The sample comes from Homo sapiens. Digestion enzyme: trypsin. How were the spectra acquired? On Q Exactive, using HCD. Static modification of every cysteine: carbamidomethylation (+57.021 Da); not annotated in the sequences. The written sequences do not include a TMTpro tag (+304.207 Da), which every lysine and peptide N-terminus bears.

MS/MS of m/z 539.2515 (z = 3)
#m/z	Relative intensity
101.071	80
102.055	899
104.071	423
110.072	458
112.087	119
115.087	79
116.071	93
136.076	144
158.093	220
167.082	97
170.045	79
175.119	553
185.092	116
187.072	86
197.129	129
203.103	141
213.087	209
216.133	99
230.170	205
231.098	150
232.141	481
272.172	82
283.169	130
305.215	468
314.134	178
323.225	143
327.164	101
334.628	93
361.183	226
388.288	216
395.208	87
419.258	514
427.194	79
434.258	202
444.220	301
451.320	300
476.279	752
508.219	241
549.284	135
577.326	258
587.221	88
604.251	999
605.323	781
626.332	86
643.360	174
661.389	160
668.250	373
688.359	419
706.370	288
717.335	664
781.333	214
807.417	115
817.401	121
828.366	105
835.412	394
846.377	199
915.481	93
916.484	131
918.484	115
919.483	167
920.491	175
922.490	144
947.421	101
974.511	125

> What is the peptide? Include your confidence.
NGETELCM[Oxidation]EGR 99%

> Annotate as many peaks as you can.
102.055 -> E immonium | 112.087 -> R-NH3 immonium | 158.093 -> y1-NH3+ | 175.119 -> y1+ | 232.141 -> y2+ | 305.215 -> tag ion | 334.628 -> y5++ | 361.183 -> y3+ | 419.258 -> b1+ | 444.220 -> y4-CH4SO+ | 476.279 -> b2+ | 508.219 -> y4+ | 577.326 -> a3+ | 604.251 -> y5-CH4SO+ | 605.323 -> b3+ | 668.250 -> y5+ | 688.359 -> b4-H2O+ | 706.370 -> b4+ | 717.335 -> y6-CH4SO+ | 781.333 -> y6+ | 807.417 -> a5+ | 817.401 -> b5-H2O+ | 835.412 -> b5+ | 846.377 -> y7-CH4SO+ | 947.421 -> y8-CH4SO+

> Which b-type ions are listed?
b1, b2, b3, b4 and b5.